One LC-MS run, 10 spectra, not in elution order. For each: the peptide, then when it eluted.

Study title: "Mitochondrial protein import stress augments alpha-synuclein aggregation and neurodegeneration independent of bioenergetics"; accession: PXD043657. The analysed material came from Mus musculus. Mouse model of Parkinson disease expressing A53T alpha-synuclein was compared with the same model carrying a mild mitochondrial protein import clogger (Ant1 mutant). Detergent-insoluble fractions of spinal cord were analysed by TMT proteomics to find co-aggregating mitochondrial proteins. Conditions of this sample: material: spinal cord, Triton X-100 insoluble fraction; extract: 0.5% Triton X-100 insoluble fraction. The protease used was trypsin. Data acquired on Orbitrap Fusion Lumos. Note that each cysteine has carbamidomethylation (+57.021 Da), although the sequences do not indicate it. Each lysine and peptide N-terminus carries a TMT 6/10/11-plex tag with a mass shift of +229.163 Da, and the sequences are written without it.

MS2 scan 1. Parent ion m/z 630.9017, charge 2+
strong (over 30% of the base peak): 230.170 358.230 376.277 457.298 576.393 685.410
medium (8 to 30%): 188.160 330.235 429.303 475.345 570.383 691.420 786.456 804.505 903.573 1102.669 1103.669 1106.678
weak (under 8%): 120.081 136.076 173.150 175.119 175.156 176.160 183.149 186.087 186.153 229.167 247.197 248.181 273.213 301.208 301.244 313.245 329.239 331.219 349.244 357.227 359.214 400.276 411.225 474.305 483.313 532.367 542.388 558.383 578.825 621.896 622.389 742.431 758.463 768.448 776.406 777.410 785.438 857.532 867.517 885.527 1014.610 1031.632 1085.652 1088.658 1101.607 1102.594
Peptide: QVIDTVK (confidence 99%)
Peaks accounted for: 230.170 = cleaved tag, 358.230 = b1, 376.277 = y1, 576.393 = y3, 685.410 = b4, 457.298 = b2, 330.235 = a1, 691.420 = y4, 804.505 = y5, 786.456 = b5, 570.383 = b3, 903.573 = y6, 429.303 = a2, 475.345 = y2, 885.527 = b6, 622.389 = parent-NH3++, 768.448 = b5-H2O, 857.532 = a6, 867.517 = b6-H2O, 542.388 = a3, 621.896 = parent-H2O++, 758.463 = a5, 558.383 = y3-H2O
Elution time: 68.7 minutes

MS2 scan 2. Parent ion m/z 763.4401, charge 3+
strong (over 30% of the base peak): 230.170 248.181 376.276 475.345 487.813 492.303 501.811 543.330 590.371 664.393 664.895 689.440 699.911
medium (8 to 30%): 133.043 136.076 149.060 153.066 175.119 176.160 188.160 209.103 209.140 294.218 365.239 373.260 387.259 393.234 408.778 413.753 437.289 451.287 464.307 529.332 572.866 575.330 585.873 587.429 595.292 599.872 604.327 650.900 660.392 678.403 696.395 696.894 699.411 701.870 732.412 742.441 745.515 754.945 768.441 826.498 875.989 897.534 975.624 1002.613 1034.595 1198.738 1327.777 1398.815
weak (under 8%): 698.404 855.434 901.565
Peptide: KWQTM[+15.9949]IEAHVDVK (confidence 99%)
Peaks accounted for: 230.170 = cleaved tag, 475.345 = y2, 590.371 = y3, 376.276 = y1, 689.440 = y4, 501.811 = b4++, 826.498 = y5, 1327.777 = b7-CH4SO, 587.429 = b1, 413.753 = y5++, 575.330 = b5++, 696.894 = b7++ iso1, 451.287 = b3++, 1398.815 = b8-CH4SO, 897.534 = y6, 745.515 = a2, 696.395 = b7++, 1002.613 = b4, 1198.738 = b6-CH4SO, 294.218 = b1++, 387.259 = b2++, 901.565 = b3
Elution time: 74.6 minutes

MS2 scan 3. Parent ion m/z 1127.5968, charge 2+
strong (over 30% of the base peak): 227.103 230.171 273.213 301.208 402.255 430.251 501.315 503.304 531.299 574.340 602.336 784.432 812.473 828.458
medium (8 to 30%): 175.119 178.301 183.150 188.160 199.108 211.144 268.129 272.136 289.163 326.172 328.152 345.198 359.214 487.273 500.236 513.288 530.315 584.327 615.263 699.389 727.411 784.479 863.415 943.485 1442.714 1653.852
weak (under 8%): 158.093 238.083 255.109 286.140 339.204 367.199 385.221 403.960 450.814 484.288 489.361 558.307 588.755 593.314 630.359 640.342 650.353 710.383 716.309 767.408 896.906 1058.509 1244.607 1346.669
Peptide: AETAPLPTSVDDTPEVLNR (confidence 99%)
Peaks accounted for: 430.251 = b2, 531.299 = b3, 602.336 = b4, 230.171 = cleaved tag, 828.458 = y7, 301.208 = b1, 402.255 = a2, 273.213 = a1, 503.304 = a3, 501.315 = y4, 812.473 = b6, 574.340 = a4, 227.103 = internal-PE, 175.119 = y1, 727.411 = y6, 943.485 = y8, 699.389 = b5, 199.108 = internal-PT, 326.172 = internal-PEV, 784.479 = a6, 272.136 = y2-NH3, 1442.714 = y13, 500.236 = internal-PTSVD, 584.327 = b4-H2O, 513.288 = b3-H2O, 268.129 = internal-PTS-H2O, 289.163 = y2, 615.263 = internal-PTSVDD, 328.152 = internal-TPE, 183.150 = internal-PL-CO, 211.144 = internal-PL, 484.288 = y4-NH3, 710.383 = y6-NH3, 286.140 = internal-PTS, 1058.509 = y9, 1244.607 = y11, 630.359 = y5, 385.221 = y3-NH3, 158.093 = y1-NH3
Elution time: 93.5 minutes

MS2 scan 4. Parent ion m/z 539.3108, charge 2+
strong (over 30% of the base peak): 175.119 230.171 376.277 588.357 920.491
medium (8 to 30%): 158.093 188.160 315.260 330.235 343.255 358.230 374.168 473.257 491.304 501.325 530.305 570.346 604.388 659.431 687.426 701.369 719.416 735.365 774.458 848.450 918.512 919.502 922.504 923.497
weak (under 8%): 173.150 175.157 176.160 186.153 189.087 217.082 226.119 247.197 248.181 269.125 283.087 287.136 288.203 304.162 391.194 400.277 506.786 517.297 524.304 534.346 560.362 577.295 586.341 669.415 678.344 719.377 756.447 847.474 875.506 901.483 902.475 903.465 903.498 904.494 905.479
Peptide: LGTSVSER (confidence 99%)
Peaks accounted for: 230.171 = cleaved tag, 175.119 = y1, 588.357 = b4, 735.365 = y7, 687.426 = b5, 158.093 = y1-NH3, 774.458 = b6, 343.255 = b1, 315.260 = a1, 659.431 = a5, 530.305 = parent-H2O++, 501.325 = b3, 570.346 = b4-H2O, 374.168 = y3-NH3, 400.277 = b2, 756.447 = b6-H2O, 560.362 = a4, 904.494 = b7 iso1, 903.498 = b7, 577.295 = y5, 287.136 = y2-NH3, 875.506 = a7, 304.162 = y2, 669.415 = b5-H2O, 391.194 = y3, 678.344 = y6
Elution time: 35.9 minutes

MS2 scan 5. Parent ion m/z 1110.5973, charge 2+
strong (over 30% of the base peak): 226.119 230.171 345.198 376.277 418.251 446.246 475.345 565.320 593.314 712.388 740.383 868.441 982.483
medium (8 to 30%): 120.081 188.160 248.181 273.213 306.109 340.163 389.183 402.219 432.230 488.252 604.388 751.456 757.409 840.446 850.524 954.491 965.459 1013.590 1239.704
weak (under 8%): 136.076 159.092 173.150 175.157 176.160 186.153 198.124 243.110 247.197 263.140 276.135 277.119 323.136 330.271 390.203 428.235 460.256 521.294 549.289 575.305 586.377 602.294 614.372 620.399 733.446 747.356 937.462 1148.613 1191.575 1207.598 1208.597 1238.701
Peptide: DTFFQNPQYVFEVK (confidence 99%)
Peaks accounted for: 230.171 = cleaved tag, 593.314 = b3, 376.277 = y1, 345.198 = b1, 446.246 = b2, 740.383 = b4, 226.119 = internal-PQ, 565.320 = a3, 982.483 = b6, 868.441 = b5, 475.345 = y2, 418.251 = a2, 712.388 = a4, 389.183 = internal-PQY, 751.456 = y4, 120.081 = immonium F, 604.388 = y3, 840.446 = a5, 850.524 = y5, 954.491 = a6, 488.252 = internal-PQYV, 1239.704 = y8 iso1, 1013.590 = y6, 965.459 = b6-NH3, 340.163 = internal-QNP, 136.076 = immonium Y, 1238.701 = y8, 575.305 = b3-H2O, 428.235 = b2-H2O, 586.377 = y3-H2O, 198.124 = internal-PQ-CO, 276.135 = internal-FQ, 1208.597 = b8 iso1, 1207.598 = b8, 277.119 = internal-FE, 263.140 = internal-YV, 243.110 = internal-QN, 733.446 = y4-H2O
Elution time: 116.8 minutes

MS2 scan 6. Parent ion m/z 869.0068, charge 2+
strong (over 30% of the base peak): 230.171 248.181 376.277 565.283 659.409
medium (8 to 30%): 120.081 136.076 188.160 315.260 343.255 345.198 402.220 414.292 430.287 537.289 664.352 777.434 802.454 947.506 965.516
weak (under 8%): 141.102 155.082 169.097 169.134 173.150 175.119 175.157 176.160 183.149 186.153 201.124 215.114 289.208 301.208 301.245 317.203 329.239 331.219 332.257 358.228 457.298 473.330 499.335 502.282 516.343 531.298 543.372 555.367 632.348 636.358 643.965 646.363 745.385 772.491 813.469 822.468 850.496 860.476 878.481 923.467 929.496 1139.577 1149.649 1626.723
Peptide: DGYVLTSLPWK (confidence 99%)
Peaks accounted for: 230.171 = cleaved tag, 376.277 = y1, 659.409 = y3, 565.283 = b3, 664.352 = b4, 777.434 = b5, 537.289 = a3, 947.506 = b7-H2O, 136.076 = immonium Y, 965.516 = b7, 345.198 = b1, 402.220 = b2, 317.203 = a1, 636.358 = a4, 878.481 = b6, 772.491 = y4
Elution time: 109.4 minutes

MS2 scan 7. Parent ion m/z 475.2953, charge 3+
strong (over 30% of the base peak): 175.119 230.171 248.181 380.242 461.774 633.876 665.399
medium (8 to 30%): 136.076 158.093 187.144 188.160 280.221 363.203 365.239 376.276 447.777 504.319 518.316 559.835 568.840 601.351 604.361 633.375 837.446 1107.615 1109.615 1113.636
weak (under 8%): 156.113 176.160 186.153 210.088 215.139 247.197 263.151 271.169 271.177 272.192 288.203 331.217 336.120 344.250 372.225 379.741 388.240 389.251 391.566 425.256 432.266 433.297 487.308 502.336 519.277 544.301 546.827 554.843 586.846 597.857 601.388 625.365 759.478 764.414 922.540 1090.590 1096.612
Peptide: KGDYITIR (confidence 99%)
Peaks accounted for: 380.242 = b3++, 230.171 = cleaved tag, 175.119 = y1, 461.774 = b4++, 665.399 = y5, 518.316 = b5++, 187.144 = internal-IT-CO, 559.835 = b6-H2O++, 136.076 = immonium Y, 158.093 = y1-NH3, 837.446 = y7, 568.840 = b6++, 389.251 = y3, 215.139 = internal-IT, 271.177 = y2-NH3, 372.225 = y3-NH3, 288.203 = y2, 922.540 = b4, 502.336 = y4, 336.120 = internal-GDY, 759.478 = b3
Elution time: 66.9 minutes

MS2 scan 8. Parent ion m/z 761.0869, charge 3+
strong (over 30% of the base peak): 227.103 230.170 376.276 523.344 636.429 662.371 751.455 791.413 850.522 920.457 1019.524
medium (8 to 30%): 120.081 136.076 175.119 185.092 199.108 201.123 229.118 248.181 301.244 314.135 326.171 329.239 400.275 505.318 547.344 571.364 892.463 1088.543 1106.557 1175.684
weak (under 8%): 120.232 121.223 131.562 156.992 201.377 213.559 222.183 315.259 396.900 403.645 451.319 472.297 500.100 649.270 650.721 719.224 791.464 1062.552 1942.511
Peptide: VAFDEEVSPEVVDIFK (confidence 99%)
Peaks accounted for: 920.457 = b6, 523.344 = y2, 227.103 = internal-PE, 662.371 = b4, 230.170 = cleaved tag, 376.276 = y1, 636.429 = y3, 751.455 = y4, 791.413 = b5, 1019.524 = b7, 850.522 = y5, 1106.557 = b8, 199.108 = internal-PE-CO, 120.081 = immonium F, 892.463 = a6, 326.171 = internal-PEV, 1088.543 = b8-H2O, 314.135 = internal-SPE, 547.344 = b3, 329.239 = b1, 400.275 = b2, 1175.684 = y8, 185.092 = internal-SP, 201.123 = internal-EV-CO, 301.244 = a1, 229.118 = internal-EV
Elution time: 125.5 minutes

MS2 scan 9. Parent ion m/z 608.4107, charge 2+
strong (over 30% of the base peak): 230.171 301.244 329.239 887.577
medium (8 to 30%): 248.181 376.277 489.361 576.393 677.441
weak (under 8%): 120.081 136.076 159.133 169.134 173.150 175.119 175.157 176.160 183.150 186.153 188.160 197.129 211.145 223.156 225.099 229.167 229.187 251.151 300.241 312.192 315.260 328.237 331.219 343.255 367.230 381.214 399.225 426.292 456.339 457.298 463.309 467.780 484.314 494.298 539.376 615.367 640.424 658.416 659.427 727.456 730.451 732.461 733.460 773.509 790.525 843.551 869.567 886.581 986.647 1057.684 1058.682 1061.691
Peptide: VPLTSLK (confidence 99%)
Peaks accounted for: 230.171 = cleaved tag, 887.577 = y6, 301.244 = a1, 329.239 = b1, 376.277 = y1, 677.441 = y4, 576.393 = y3, 489.361 = y2, 183.150 = internal-PL-CO, 790.525 = y5, 211.145 = internal-PL, 312.192 = internal-PLT, 869.567 = y6-H2O, 727.456 = b5, 399.225 = internal-PLTS, 539.376 = b3, 640.424 = b4, 426.292 = b2, 659.427 = y4-H2O
Elution time: 80.7 minutes

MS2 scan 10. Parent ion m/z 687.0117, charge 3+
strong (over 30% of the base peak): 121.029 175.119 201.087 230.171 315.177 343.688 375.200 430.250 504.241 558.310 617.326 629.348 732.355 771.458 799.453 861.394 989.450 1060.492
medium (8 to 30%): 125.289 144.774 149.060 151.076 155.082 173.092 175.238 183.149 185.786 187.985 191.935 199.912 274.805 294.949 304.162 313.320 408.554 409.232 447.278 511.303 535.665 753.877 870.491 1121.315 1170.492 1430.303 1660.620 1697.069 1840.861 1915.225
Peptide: EAQAGLAEAQEDLEAER (confidence 99%)
Peaks accounted for: 175.119 = y1, 799.453 = b6, 558.310 = b3, 617.326 = y5, 230.171 = cleaved tag, 201.087 = internal-AE, 732.355 = y6, 861.394 = y7, 629.348 = b4, 1060.492 = y9, 375.200 = y3, 504.241 = y4, 989.450 = y8, 430.250 = b2, 771.458 = a6, 304.162 = y2, 173.092 = internal-AE-CO, 870.491 = b7
Elution time: 85.5 minutes